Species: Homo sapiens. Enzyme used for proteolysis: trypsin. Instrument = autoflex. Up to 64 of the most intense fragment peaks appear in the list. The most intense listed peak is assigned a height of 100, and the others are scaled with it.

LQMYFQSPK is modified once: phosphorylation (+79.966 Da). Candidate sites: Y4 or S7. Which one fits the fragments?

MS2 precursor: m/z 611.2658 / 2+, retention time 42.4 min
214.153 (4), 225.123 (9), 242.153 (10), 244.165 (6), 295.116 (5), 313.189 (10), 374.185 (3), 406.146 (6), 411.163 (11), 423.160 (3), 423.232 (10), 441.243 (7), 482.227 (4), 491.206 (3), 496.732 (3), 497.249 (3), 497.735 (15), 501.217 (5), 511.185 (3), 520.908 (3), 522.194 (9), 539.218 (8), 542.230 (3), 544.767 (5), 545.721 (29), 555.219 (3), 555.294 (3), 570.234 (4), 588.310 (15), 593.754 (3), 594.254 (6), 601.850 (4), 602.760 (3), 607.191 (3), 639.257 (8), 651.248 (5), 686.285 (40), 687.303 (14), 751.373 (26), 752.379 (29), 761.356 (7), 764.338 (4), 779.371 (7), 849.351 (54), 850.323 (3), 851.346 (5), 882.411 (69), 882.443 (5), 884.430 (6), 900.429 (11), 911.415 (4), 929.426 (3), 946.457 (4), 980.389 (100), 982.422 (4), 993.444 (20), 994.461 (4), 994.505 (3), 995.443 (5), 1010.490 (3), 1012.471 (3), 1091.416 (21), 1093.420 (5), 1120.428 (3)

site: S7 | peptide: LQMYFQS(+79.97)PK. Placement on S7 fits y3 at 411.163, y4 at 539.218 and y5 at 686.285; placement on Y4 does not.

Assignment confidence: secure, 99%
Peaks accounted for:
a2 214.153
b2-NH3 225.123
b2 242.153
y2 244.165
y3-H3PO4 313.189
y3 411.163
y4-H3PO4 441.243
y4-NH3 522.194
y4 539.218
y8-H2O²⁺ 545.721
int. QMYF 570.234
y5-H3PO4 588.310
p-NH3²⁺ 602.760
y5 686.285
y6-H3PO4 751.373
y6 849.351
y7-H3PO4 882.411
y7 980.389
y8-NH3 1091.416